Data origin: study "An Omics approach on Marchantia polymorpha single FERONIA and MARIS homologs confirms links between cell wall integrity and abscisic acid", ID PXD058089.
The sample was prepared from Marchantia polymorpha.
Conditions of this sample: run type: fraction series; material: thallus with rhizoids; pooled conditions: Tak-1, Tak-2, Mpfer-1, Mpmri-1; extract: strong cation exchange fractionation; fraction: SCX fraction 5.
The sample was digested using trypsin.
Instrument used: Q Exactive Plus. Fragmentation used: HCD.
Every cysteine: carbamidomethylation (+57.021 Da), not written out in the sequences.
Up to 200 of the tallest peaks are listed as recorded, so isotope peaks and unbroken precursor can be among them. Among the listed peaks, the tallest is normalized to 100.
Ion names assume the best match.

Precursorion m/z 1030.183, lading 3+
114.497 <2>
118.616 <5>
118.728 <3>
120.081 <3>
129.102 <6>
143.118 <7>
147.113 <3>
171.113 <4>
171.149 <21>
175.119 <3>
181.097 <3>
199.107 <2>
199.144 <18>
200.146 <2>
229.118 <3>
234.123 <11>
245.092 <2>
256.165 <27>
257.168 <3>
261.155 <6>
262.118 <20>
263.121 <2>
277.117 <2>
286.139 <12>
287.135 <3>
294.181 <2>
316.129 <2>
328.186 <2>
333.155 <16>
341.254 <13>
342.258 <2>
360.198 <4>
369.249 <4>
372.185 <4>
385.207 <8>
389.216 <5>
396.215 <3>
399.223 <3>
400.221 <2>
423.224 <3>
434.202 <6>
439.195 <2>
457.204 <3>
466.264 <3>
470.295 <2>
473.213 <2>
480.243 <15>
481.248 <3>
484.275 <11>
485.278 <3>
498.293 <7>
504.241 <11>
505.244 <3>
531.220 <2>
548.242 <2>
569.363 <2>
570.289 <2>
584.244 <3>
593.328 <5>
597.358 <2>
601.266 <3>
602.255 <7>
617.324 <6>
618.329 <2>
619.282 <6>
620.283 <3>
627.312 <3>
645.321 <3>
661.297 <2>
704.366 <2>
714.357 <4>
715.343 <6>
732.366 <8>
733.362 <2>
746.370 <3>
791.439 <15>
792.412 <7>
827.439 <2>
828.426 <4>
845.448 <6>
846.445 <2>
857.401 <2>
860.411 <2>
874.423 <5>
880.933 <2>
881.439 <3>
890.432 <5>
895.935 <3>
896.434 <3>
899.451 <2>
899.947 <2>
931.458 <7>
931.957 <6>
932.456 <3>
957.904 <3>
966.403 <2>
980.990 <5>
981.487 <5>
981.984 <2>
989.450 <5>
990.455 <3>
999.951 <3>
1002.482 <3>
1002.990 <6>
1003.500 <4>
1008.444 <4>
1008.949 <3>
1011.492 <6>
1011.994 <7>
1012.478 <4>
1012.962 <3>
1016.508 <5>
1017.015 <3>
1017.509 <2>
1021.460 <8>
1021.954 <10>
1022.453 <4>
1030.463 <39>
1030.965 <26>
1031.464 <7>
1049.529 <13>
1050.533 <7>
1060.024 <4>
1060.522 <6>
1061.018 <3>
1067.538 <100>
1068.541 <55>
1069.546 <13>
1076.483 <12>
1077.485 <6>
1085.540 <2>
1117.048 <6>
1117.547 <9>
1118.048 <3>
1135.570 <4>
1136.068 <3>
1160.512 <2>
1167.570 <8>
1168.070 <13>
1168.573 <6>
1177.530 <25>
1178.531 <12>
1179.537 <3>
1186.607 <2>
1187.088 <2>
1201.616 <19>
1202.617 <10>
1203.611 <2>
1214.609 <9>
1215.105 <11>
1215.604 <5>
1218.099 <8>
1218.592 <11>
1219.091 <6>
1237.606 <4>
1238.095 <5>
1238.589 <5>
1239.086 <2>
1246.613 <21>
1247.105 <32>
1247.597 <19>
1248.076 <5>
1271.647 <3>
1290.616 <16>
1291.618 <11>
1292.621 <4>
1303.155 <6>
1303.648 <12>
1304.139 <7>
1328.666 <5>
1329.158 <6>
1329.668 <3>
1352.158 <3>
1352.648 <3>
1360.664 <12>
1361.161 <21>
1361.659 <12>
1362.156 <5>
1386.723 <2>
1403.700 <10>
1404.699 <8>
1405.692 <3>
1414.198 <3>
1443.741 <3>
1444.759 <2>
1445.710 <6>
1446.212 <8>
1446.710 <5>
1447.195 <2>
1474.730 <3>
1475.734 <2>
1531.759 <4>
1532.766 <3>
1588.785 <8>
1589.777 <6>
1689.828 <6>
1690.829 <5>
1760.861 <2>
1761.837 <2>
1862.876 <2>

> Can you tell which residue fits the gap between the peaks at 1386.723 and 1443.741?
The match is glycine (G): gap 57.018, residue mass 57.021.

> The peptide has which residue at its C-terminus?
Arginine (R).

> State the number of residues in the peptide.
A total of 31 residues.

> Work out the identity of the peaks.
1247.11 [y25^2 isotope], 256.17 [b3], 171.15 [a2], 1361.16 [y27^2 isotope], 1246.61 [y25^2], 1201.62 [y11], 1247.60 [y25^2 2nd isotope], 199.14 [b2], 341.25 [a4], 1168.07 [y23^2 isotope], 1303.65 [y26^2 isotope], 286.14 [GID internal], 1361.66 [y27^2 2nd isotope], 1360.66 [y27^2], 1215.11 [y25-CH4SO^2 isotope], 484.28 [b5], 1218.59 [y24^2 isotope], 1202.62 [y11 isotope], 1214.61 [y25-CH4SO^2], 1117.55 [y22^2 isotope], 385.21 [VGID internal], 1446.21 [y29^2 isotope], 1218.10 [y24^2], 1167.57 [y23^2], 931.46 [y18^2], 1304.14 [y26^2 2nd isotope], 1303.16 [y26^2], 1168.57 [y23^2 2nd isotope], 1329.16 [y27-CH4SO^2 isotope], 1060.52 [y21^2 isotope], 1117.05 [y22^2], 1219.09 [y24^2 2nd isotope], 931.96 [y18^2 isotope], 1445.71 [y29^2], 981.49 [y19^2 isotope], 1215.60 [y25-CH4SO^2 2nd isotope], 1446.71 [y29^2 2nd isotope], 980.99 [y19^2], 1328.67 [y27-CH4SO^2], 890.43 [y8], 1362.16 [y27^2 3rd isotope], 1016.51 [y20^2], 1060.02 [y21^2], 1237.61 [y25-H2O^2], 372.19 [NSAV internal], 369.25 [b4], 360.20 [y3], 1135.57 [y23-CH4SO^2], 895.94 [y17^2], 1352.16 [y27-NH3^2], 399.22 [GIDL internal], 1329.67 [y27-CH4SO^2 2nd isotope], 1443.74 [y14], 1352.65 [y27-NH3^2 isotope], 1017.02 [y20^2 isotope], 896.43 [y17^2 isotope], 1118.05 [y22^2 2nd isotope], 932.46 [y18^2 2nd isotope], 466.26 [b5-H2O], 257.17 [b3 isotope], 175.12 [y1], 1136.07 [y23-CH4SO^2 isotope], 1061.02 [y21^2 2nd isotope], 485.28 [b5 isotope], 1017.51 [y20^2 2nd isotope], 569.36 [a6], 981.98 [y19^2 2nd isotope], 1386.72 [y13], 1203.61 [y11 2nd isotope], 899.45 [y18-CH4SO^2], 597.36 [b6], 342.26 [a4 isotope], 200.15 [b2 isotope], 899.95 [y18-CH4SO^2 isotope], 860.41 [y16^2]

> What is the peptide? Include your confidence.
#1 VVGIDLGTTNSAVAAM[+15.9949]EGGKPTIVTNSEGQR | 90%

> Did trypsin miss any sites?
None.

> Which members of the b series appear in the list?
b2, b3, b4, b5 and b6.

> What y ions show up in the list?
y1, y3, y8, y11, y13, y14, y16, y17, y18, y19, y20, y21, y22, y23, y24, y25, y26, y27 and y29.

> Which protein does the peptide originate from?
Uncharacterized protein (AXG93_1409s1230, A0A176WKT2), residues 79 to 109.